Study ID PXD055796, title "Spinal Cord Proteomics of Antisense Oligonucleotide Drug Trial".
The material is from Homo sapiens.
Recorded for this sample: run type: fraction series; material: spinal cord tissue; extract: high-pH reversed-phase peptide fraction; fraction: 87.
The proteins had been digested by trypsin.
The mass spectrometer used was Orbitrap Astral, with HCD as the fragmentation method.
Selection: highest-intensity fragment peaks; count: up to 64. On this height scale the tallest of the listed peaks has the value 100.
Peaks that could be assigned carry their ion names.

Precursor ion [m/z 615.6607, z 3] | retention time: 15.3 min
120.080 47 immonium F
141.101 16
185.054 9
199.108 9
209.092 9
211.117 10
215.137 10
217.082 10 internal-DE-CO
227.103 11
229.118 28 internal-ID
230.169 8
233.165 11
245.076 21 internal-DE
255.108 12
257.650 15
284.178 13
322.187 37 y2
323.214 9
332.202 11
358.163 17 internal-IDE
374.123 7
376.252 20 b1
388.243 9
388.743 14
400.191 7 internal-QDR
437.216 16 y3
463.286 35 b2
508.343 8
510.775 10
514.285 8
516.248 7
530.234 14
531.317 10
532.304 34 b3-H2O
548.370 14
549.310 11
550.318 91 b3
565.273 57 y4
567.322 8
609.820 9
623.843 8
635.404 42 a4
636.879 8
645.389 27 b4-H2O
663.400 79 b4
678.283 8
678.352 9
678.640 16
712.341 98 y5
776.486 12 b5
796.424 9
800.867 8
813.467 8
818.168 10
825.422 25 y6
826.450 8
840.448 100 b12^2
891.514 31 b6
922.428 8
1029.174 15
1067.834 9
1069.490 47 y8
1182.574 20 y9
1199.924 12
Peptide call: (+304.21)-ASSIIDELFQDRF (99%)
Modified residues: a TMTpro tag on the N-terminus | Elemental formula: C77[13C]7H130N18[15N]2O26 | Calculated mass: 1843.9641 Da | Intensity explained: 68% | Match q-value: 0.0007 | From protein: Clusterin (CLU, P10909) | Peptide ends: one end was not made by the enzyme